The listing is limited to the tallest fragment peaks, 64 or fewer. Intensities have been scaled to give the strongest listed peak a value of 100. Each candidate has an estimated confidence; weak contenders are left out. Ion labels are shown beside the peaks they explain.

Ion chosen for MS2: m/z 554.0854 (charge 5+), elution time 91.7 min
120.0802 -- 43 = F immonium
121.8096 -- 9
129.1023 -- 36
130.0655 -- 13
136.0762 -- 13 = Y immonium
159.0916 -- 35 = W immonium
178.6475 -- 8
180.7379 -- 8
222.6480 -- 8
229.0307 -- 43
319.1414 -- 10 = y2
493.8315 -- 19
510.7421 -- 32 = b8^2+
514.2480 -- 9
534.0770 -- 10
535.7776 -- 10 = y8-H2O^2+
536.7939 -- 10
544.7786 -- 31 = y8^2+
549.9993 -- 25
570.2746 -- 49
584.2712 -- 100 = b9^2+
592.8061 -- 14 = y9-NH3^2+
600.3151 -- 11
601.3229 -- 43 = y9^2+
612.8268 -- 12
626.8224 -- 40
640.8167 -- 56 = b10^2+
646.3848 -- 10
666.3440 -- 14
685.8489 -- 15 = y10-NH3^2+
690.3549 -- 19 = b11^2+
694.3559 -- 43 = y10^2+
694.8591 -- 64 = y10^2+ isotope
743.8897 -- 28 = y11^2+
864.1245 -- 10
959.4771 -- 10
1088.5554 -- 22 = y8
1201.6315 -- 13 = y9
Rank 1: KDETEFRNFIVWLEDQKIRHY (0.90)
Monoisotopic mass: 2765.3925 Da; Error: -0.7 ppm; Explained intensity: 62%; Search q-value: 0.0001; Protein: RNA transcription, translation and transport factor protein (RTRAF, Q9Y224); Taxon: Homo sapiens; Precursor neutral mass: 2765.391 Da; Order taken from the database: K1-N8, E14-R19, H20-Y21

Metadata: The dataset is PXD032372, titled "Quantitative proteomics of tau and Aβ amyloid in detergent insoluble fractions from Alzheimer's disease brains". The sample material stems from Homo sapiens. 1% sarkosyl extraction of frontal cortex, 100,000g pellet, trypsin or Lys-N digestion, stable isotope labelled standards, label-free LC-MS/MS on Orbitrap. Recorded for this sample: material: frontal cortex; clinical group: Alzheimer's disease. Proteolysis: Lys-N. The peptide ions were fragmented by HCD; the mass spectrometer was Orbitrap Eclipse.